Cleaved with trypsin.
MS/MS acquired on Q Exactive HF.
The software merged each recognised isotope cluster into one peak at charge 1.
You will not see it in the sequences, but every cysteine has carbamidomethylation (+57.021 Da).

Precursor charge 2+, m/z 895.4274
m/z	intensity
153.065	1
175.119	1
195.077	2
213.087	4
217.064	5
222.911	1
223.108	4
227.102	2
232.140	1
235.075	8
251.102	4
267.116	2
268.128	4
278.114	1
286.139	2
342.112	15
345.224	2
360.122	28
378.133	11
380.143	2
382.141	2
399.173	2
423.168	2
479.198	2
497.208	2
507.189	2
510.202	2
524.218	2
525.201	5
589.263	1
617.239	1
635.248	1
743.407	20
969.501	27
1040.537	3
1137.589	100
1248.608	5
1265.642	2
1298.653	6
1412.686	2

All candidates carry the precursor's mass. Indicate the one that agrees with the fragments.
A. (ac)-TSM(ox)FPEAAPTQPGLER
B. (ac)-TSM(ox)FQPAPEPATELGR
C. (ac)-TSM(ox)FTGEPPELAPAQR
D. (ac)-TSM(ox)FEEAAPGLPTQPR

Candidate B. Matched b and y ions: 4 for A, 10 for B, 4 for C and 4 for D.

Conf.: 99%
Matched peaks: 175.119 = y1, 232.140 = y2, 345.224 = y3, 743.407 = y7, 969.501 = y9, 1040.537 = y10, 1137.589 = y11, 1265.642 = y12, 378.133 = b3, 525.201 = b4, 213.087 = b2-H2O, 360.122 = b3-H2O, 507.189 = b4-H2O, 589.263 = b5-CH4SO, 635.248 = b5-H2O, 497.208 = a4, 217.064 = int. SM(ox)-H2O, 227.102 = int. PE, 235.075 = int. SM(ox), 382.141 = int. SM(ox)F, 423.168 = int. M(ox)FQ, 510.202 = int. SM(ox)FQ